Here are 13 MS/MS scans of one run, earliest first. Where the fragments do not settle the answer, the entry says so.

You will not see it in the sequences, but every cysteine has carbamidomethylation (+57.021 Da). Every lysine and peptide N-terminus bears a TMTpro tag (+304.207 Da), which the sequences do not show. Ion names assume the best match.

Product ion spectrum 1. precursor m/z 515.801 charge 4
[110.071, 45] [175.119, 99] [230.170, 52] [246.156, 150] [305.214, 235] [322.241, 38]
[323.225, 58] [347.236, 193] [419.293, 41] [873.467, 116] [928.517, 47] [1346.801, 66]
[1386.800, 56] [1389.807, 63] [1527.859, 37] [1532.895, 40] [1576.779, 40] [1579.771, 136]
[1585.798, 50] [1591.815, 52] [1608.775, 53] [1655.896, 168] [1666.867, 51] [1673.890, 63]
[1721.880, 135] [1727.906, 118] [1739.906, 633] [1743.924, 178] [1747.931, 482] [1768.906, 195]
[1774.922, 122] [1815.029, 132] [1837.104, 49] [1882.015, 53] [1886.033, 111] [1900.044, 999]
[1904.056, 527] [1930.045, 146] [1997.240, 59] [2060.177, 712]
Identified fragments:
- y(1), 175.119
- y(2), 246.156
- cleaved tag, 305.214
- b(7), 1815.029
- b(8), 1886.033
- precursor, 2060.177
Candidates, best first:
- EKEEKEEAR	0.90
Modified residues: only the fixed ones; Calculated monoisotopic mass: 2059.1731 Da; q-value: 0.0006; Neutral mass: 2059.175 Da

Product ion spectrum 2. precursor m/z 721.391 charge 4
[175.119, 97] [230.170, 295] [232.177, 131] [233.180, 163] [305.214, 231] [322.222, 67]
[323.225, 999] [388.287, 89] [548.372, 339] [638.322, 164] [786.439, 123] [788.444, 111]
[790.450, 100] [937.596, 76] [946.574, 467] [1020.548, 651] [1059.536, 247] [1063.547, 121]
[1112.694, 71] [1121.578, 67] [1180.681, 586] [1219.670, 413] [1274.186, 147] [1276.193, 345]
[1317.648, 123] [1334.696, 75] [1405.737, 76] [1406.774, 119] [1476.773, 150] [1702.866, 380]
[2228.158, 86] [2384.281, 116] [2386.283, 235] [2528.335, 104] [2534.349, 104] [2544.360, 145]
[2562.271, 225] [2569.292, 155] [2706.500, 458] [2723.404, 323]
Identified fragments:
- y(1), 175.119
- cleaved tag, 305.214
- b(3), 937.596
- y(5), 946.574
- b(5), 1180.681
- y(8), 1219.670
- y(9), 1334.696
- y(10), 1405.737
- b(7), 1406.774
- y(11), 1476.773
- y(13), 1702.866
Candidates, best first:
- KAEQDPEAADSGEPQNKR	0.90
Modified residues: only the fixed ones; Calculated monoisotopic mass: 2881.5351 Da; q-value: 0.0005; Organism: Rattus norvegicus; Neutral mass: 2881.535 Da

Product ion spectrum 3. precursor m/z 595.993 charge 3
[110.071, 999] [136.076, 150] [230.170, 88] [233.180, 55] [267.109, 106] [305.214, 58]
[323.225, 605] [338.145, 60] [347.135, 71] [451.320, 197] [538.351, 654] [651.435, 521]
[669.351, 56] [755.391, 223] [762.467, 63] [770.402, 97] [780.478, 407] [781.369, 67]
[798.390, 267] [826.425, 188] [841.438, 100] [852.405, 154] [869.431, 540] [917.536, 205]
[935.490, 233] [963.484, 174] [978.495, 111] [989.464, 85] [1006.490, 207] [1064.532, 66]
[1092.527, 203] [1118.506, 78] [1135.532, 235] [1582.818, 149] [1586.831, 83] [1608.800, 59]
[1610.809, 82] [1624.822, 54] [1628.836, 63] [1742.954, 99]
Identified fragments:
- imm(H), 110.071
- internal-EH, 267.109
- cleaved tag, 305.214
- y(1), 451.320
- y(2), 538.351
- y(3), 651.435
- y(4)-18, 762.467
- y(4), 780.478
- a(5), 841.438
- b(5)-17, 852.405
- b(5), 869.431
- y(5), 917.536
- a(6), 978.495
- b(6)-17, 989.464
- b(6), 1006.490
- b(7)-17, 1118.506
- b(7), 1135.532
Candidates, best first:
- FNSSEHEISK	0.50
- FNSSEHIESK	0.25
- another sequence or form	0.25
Neutral mass: 1784.957 Da

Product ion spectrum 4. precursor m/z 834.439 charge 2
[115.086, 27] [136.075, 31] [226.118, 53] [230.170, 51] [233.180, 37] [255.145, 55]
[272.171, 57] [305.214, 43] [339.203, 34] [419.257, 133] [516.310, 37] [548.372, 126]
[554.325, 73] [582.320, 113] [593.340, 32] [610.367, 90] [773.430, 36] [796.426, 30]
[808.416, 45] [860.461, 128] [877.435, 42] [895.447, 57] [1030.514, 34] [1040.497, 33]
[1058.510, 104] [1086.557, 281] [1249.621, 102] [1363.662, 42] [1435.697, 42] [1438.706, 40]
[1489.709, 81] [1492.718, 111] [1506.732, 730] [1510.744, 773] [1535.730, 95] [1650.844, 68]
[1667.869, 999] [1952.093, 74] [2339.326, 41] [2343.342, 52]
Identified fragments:
- imm(Y), 136.075
- y(2)-17, 255.145
- y(2), 272.171
- cleaved tag, 305.214
- internal-PQL, 339.203
- b(1), 419.257
- a(2), 554.325
- b(2), 582.320
- y(5)-17, 593.340
- y(5), 610.367
- y(6), 773.430
- b(4), 808.416
- y(7), 860.461
- b(5)-18, 877.435
- b(5), 895.447
- a(6), 1030.514
- b(6)-18, 1040.497
- b(6), 1058.510
- y(9), 1086.557
- y(10), 1249.621
- precursor, 1667.869
Candidates, best first:
- NYPESYPQLPR	0.99
Modified residues: only the fixed ones; Calculated monoisotopic mass: 1666.8640 Da; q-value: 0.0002; Organism: Rattus norvegicus; Neutral mass: 1666.863 Da

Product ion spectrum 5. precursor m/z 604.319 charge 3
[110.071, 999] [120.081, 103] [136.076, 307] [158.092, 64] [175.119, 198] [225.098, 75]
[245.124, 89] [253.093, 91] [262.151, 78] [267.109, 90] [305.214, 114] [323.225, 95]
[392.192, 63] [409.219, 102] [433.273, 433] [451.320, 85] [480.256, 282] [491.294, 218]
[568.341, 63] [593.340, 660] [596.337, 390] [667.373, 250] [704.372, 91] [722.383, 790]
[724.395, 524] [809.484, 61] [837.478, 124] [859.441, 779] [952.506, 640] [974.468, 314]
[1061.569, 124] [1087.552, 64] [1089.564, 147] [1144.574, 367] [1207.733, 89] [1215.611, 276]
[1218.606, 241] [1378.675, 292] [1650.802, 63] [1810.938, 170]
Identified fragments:
- imm(H), 110.071
- imm(F), 120.081
- imm(Y), 136.076
- y(1)-17, 158.092
- y(1), 175.119
- internal-DH-28, 225.098
- y(2)-17, 245.124
- internal-DH, 253.093
- y(2), 262.151
- internal-HE, 267.109
- cleaved tag, 305.214
- y(3)-17, 392.192
- y(3), 409.219
- b(1), 433.273
- y(4), 480.256
- a(2), 568.341
- y(5), 593.340
- b(2), 596.337
- b(3), 667.373
- y(6)-18, 704.372
- y(6), 722.383
- b(4), 724.395
- a(5), 809.484
- b(5), 837.478
- y(7), 859.441
- b(6), 952.506
- y(8), 974.468
- a(7), 1061.569
- y(9), 1087.552
- b(7), 1089.564
- y(10), 1144.574
- y(11), 1215.611
- b(8), 1218.606
- y(12), 1378.675
- precursor, 1810.938
Candidates, best first:
- QYAGLDHELAFSR	0.99
Modified residues: only the fixed ones; Calculated monoisotopic mass: 1809.9334 Da; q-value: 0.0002; Neutral mass: 1809.935 Da

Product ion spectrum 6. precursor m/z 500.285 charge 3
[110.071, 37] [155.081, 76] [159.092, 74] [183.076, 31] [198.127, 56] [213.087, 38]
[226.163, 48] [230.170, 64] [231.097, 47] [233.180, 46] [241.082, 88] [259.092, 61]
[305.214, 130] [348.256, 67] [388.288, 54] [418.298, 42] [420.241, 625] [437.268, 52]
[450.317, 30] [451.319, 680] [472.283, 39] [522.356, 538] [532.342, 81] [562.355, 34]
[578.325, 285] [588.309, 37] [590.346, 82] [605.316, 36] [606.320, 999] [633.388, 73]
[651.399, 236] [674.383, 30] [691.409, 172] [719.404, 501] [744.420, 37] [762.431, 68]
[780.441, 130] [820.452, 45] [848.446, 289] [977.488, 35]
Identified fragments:
- imm(W), 159.092
- y(1)(2+), 226.163
- internal-EE-28, 231.097
- internal-EE-18, 241.082
- internal-EE, 259.092
- cleaved tag, 305.214
- b(1), 420.241
- y(1), 451.319
- y(2), 522.356
- a(2), 578.325
- b(2)-18, 588.309
- b(2), 606.320
- y(3)-18, 633.388
- y(3), 651.399
- a(3), 691.409
- b(3), 719.404
- y(4)-18, 762.431
- y(4), 780.441
- a(4), 820.452
- b(4), 848.446
- b(5), 977.488
Candidates, best first:
- DWLEEAK	0.99
Modified residues: only the fixed ones; Calculated monoisotopic mass: 1497.8324 Da; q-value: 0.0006; Organism: Rattus norvegicus; Neutral mass: 1497.833 Da

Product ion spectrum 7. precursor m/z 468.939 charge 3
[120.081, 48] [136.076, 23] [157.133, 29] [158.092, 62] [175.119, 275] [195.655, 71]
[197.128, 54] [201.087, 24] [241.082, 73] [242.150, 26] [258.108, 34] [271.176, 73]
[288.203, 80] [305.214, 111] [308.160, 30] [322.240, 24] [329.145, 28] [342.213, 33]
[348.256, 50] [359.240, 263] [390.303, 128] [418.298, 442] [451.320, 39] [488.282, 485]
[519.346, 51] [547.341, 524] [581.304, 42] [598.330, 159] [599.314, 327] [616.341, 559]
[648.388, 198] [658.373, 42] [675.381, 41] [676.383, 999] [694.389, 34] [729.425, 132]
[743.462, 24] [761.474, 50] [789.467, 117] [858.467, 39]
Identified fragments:
- y(1)-17, 158.092
- y(1), 175.119
- internal-EA, 201.087
- internal-LQ, 242.150
- internal-QE, 258.108
- y(2)-17, 271.176
- y(2), 288.203
- cleaved tag, 305.214
- internal-QEA, 329.145
- y(3)-17, 342.213
- y(3), 359.240
- a(1), 390.303
- b(1), 418.298
- y(4), 488.282
- a(2), 519.346
- b(2), 547.341
- y(5)-18, 598.330
- y(5)-17, 599.314
- y(5), 616.341
- a(3), 648.388
- b(3)-18, 658.373
- b(3), 676.383
- y(6), 729.425
- a(4), 761.474
- b(4), 789.467
- y(7), 858.467
Candidates, best first:
- IEELQEALR	0.99
Modified residues: only the fixed ones; Calculated monoisotopic mass: 1403.7945 Da; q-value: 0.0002; Organism: Rattus norvegicus; Neutral mass: 1403.795 Da

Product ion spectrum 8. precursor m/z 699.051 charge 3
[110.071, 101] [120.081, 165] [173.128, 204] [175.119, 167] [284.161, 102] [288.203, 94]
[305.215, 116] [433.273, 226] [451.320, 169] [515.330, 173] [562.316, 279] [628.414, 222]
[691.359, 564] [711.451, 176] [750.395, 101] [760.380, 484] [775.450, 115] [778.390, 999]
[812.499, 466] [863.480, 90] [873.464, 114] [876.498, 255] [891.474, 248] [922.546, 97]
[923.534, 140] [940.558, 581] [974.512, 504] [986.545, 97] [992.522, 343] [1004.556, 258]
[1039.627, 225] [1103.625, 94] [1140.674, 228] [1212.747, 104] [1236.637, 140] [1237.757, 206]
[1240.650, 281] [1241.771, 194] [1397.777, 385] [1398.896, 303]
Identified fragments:
- y(1), 175.119
- y(2), 288.203
- cleaved tag, 305.215
- b(1), 433.273
- y(4), 515.330
- b(2), 562.316
- y(5), 628.414
- b(3), 691.359
- y(6)-64, 711.451
- a(4), 750.395
- b(4)-18, 760.380
- y(6), 775.450
- b(4), 778.390
- y(7)-64, 812.499
- a(5), 863.480
- b(5)-18, 873.464
- y(7), 876.498
- b(5), 891.474
- y(8)-64, 940.558
- b(6)-18, 974.512
- y(8)-18, 986.545
- b(6), 992.522
- y(8), 1004.556
- y(9)-64, 1039.627
- y(9), 1103.625
- y(10)-64, 1140.674
Candidates, best first:
- QEESITVQTM[Oxidation]INILR	0.99
Modified residues: oxidation on M10; Calculated monoisotopic mass: 2094.1315 Da; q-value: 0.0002; Organism: Rattus norvegicus; Neutral mass: 2094.131 Da

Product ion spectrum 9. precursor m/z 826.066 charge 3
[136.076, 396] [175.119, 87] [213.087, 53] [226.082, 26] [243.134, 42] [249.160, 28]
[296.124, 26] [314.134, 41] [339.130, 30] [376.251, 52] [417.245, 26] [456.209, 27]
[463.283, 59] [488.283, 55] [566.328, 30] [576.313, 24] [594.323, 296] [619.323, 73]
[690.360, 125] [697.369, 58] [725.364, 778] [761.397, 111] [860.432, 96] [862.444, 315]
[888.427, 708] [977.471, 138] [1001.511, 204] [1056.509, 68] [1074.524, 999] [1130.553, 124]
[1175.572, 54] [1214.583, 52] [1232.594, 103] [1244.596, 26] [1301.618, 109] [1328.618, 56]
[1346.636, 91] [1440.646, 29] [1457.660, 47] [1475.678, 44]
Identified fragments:
- imm(Y), 136.076
- y(1), 175.119
- internal-PD, 213.087
- internal-LE, 243.134
- internal-TPD-18, 296.124
- internal-TPD, 314.134
- b(1), 376.251
- y(3), 417.245
- internal-PDTAA, 456.209
- b(2), 463.283
- y(4), 488.283
- a(3), 566.328
- b(3)-18, 576.313
- b(3), 594.323
- y(5), 619.323
- y(6), 690.360
- a(4), 697.369
- b(4), 725.364
- y(7), 761.397
- a(5), 860.432
- y(8), 862.444
- b(5), 888.427
- y(9), 977.471
- b(6), 1001.511
- y(10)-18, 1056.509
- y(10), 1074.524
- b(7), 1130.553
- y(11), 1175.572
- y(12)-18, 1214.583
- y(12), 1232.594
- b(8), 1244.596
- b(9), 1301.618
- y(13)-18, 1328.618
- y(13), 1346.636
- y(14)-18, 1457.660
- y(14), 1475.678
Candidates, best first:
- ASMMYLENGTPDTAAMALER	0.99
Modified residues: only the fixed ones; Calculated monoisotopic mass: 2475.1769 Da; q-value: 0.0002; Neutral mass: 2475.176 Da

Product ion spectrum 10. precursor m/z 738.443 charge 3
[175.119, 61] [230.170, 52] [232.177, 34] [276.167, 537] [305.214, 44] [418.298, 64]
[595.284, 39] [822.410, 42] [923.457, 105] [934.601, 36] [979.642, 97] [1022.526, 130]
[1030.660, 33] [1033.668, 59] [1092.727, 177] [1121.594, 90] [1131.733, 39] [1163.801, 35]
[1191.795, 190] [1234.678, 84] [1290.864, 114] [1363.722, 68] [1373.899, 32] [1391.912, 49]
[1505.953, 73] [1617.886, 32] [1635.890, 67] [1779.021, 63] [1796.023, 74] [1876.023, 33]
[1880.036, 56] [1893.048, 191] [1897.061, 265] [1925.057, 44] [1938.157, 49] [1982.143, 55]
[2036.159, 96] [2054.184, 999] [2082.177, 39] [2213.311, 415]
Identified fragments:
- y(1), 175.119
- y(2), 276.167
- cleaved tag, 305.214
- b(1), 418.298
- y(5), 595.284
- y(7), 822.410
- y(8), 923.457
- b(3), 979.642
- y(9), 1022.526
- b(4), 1092.727
- y(10), 1121.594
- a(5), 1163.801
- b(5), 1191.795
- y(11), 1234.678
- b(6), 1290.864
- y(12), 1363.722
- b(7)-18, 1373.899
- b(7), 1391.912
- b(8), 1505.953
- y(13), 1796.023
- b(12), 1938.157
- precursor, 2213.311
Candidates, best first:
- IKELVVTNLGFDTR	0.99
Modified residues: only the fixed ones; Calculated monoisotopic mass: 2212.3076 Da; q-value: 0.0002; Organism: Rattus norvegicus; Neutral mass: 2212.307 Da

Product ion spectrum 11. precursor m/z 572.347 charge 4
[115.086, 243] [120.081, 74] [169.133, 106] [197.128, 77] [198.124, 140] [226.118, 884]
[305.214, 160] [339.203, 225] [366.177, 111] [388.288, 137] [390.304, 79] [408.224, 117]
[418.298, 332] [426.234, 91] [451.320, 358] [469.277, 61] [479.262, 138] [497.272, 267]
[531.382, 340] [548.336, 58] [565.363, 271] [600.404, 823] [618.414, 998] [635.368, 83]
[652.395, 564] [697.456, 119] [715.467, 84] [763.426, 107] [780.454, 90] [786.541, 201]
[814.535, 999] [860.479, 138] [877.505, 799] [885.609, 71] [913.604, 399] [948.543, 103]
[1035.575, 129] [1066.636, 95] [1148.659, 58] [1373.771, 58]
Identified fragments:
- internal-PV-28, 169.133
- internal-PV, 197.128
- internal-PQ-28, 198.124
- internal-PQ, 226.118
- cleaved tag, 305.214
- internal-PQI, 339.203
- a(1), 390.304
- b(1), 418.298
- internal-PQIS, 426.234
- y(1), 451.320
- internal-PQISA, 497.272
- b(2), 531.382
- y(2)-17, 548.336
- y(2), 565.363
- b(3)-18, 600.404
- b(3), 618.414
- y(3)-17, 635.368
- y(3), 652.395
- b(4)-18, 697.456
- b(4), 715.467
- y(4)-17, 763.426
- y(4), 780.454
- a(5), 786.541
- b(5), 814.535
- y(5)-17, 860.479
- y(5), 877.505
- a(6), 885.609
- b(6), 913.604
- y(6), 948.543
- y(7), 1035.575
- y(8), 1148.659
- y(10), 1373.771
Candidates, best first:
- LLSPVVPQISAPQSNK	0.99
Modified residues: only the fixed ones; Calculated monoisotopic mass: 2285.3604 Da; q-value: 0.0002; Organism: Rattus norvegicus; Neutral mass: 2285.359 Da

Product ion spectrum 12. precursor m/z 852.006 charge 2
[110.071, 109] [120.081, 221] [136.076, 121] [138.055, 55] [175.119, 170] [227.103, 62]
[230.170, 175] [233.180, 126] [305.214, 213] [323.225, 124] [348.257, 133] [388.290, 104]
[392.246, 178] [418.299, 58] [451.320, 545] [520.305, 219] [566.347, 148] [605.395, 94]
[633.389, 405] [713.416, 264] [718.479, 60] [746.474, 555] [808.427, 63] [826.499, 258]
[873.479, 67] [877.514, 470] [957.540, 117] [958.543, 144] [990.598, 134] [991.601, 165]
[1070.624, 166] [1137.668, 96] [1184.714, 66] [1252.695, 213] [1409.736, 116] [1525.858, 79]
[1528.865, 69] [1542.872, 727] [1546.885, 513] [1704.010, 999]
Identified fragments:
- imm(F), 120.081
- cleaved tag, 305.214
- b(1), 392.246
- y(1), 451.320
- b(2), 520.305
- y(2), 566.347
- a(3), 605.395
- b(3), 633.389
- y(3), 713.416
- a(4), 718.479
- b(4), 746.474
- y(4), 826.499
- b(5), 877.514
- y(5), 957.540
- b(6), 990.598
- b(6) 13C, 991.601
- y(6), 1070.624
- b(7), 1137.668
- b(8), 1252.695
Candidates, best first:
- SQLLMLFDK	0.99
Modified residues: only the fixed ones; Calculated monoisotopic mass: 1701.9985 Da; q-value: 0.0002; Organism: Rattus norvegicus; Neutral mass: 1701.997 Da

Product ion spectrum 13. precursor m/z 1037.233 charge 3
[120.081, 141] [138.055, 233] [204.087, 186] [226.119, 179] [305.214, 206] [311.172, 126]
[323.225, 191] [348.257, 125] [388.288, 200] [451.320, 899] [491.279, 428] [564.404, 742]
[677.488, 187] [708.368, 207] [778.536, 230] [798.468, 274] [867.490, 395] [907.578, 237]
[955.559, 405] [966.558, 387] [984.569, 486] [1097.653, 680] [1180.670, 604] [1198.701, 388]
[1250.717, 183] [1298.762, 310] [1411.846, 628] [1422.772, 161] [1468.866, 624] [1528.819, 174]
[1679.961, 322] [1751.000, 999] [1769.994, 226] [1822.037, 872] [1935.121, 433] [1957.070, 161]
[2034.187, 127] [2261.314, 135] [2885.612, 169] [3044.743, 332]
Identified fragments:
- cleaved tag, 305.214
- y(1), 451.320
- b(2), 491.279
- y(2), 564.404
- y(3), 677.488
- y(4), 778.536
- b(5), 798.468
- b(6)-18, 867.490
- y(5), 907.578
- b(7)-18, 966.558
- b(7), 984.569
- b(8), 1097.653
- b(9), 1198.701
- y(8), 1250.717
- b(12), 1528.819
Candidates, best first:
- GEPPLSVLTQDSMTVEDVETLIK	0.99
Modified residues: only the fixed ones; Calculated monoisotopic mass: 3108.6761 Da; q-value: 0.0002; Organism: Rattus norvegicus; Neutral mass: 3108.677 Da

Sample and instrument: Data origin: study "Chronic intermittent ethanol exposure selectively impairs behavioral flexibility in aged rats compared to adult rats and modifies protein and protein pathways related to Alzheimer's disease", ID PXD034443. Taxon: Rattus norvegicus. Sample details: material: hippocampus; time: aged (70 weeks old at start); tmt mix: ethanol gavage and water gavage rats; fraction: 21. Digestion of the proteins employed trypsin. The instrument was Q Exactive HF.